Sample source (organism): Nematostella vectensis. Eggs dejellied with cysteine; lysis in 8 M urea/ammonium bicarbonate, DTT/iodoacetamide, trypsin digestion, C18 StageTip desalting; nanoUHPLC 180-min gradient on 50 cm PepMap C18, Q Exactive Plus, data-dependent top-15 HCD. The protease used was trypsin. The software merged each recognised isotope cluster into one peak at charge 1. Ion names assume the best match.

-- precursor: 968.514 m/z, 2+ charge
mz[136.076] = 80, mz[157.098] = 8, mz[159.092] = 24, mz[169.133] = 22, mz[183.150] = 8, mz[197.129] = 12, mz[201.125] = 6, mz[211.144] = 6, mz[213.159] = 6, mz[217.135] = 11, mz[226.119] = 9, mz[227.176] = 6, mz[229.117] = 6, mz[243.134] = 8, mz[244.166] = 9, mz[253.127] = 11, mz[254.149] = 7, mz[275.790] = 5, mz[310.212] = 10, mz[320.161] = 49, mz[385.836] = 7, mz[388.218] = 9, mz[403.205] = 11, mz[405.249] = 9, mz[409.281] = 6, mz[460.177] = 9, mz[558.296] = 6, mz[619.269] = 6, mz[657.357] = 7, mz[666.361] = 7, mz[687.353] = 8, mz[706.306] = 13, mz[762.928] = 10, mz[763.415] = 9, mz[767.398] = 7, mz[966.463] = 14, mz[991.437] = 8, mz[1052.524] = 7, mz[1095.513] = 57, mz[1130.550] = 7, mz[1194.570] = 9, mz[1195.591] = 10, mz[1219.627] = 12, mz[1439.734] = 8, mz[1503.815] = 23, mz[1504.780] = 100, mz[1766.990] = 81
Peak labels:
136.076 imm Y
1095.513 y9
320.161 b3
966.463 y8
706.306 y6
403.205 y3
310.212 LPV internal
1194.570 y10
157.098 b2
619.269 y5
409.281 PVLV internal
Candidate: VGYLPVLVEFLSTDNNR (confidence 0.99)
PTMs: none
Chemical formula: C88H138N22O27
Backbone bonds with an ion: 8 of 16
From protein: Serine/threonine-protein phosphatase 4 regulatory subunit 1 (NEMVEDRAFT_v1g117911, A7SGX4)
Taxon: Nematostella vectensis
Neutral mass: 1935.013 Da